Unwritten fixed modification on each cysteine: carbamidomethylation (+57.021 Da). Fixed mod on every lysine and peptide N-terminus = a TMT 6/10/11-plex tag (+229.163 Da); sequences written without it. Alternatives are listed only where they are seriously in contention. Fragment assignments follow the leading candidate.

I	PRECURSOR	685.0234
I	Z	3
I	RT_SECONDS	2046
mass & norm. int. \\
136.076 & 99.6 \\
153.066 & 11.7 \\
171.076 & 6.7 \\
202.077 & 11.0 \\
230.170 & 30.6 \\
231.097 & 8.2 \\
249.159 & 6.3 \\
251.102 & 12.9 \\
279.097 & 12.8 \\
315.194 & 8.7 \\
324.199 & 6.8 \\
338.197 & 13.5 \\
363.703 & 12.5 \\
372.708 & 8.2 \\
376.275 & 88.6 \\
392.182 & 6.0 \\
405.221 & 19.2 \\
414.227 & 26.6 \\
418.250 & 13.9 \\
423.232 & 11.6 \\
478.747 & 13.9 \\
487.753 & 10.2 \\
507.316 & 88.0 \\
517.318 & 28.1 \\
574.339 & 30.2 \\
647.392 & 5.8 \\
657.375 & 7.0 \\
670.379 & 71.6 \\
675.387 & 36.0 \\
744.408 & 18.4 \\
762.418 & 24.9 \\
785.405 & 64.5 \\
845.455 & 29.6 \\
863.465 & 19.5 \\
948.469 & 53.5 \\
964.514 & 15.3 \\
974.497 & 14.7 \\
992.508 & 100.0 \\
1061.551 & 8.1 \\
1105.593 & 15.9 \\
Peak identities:
- 136.076: imm(Y)
- 230.170: intact tag
- 231.097: internal TE
- 251.102: internal YD-CO
- 279.097: internal YD
- 376.275: y1
- 392.182: internal IYD
- 418.250: b2
- 507.316: y2
- 517.318: b3
- 574.339: b4
- 647.392: a5
- 657.375: b5-H2O
- 670.379: y3
- 675.387: b5
- 744.408: b6-H2O
- 762.418: b6
- 785.405: y4
- 845.455: b7-H2O
- 863.465: b7
- 948.469: y5
- 964.514: a8
- 974.497: b8-H2O
- 992.508: b8
- 1061.551: y6
- 1105.593: b9
First choice: STVGTSTEIYDYMK
Estimated confidence: 99%
Other contenders: none
Modified residues: only the fixed ones
Precursor neutral mass: 2052.048 Da
Stretches of unproven order: S1-T2

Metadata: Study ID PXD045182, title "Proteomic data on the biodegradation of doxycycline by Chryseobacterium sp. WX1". Sample: Chryseobacterium sp. P567. Conditions of this sample: strain: WX1; material: cells; time: 24 h; medium: doxycycline degradation medium. Protein digestion was performed with trypsin. Instrument = Orbitrap Exploris 480; fragmentation = HCD.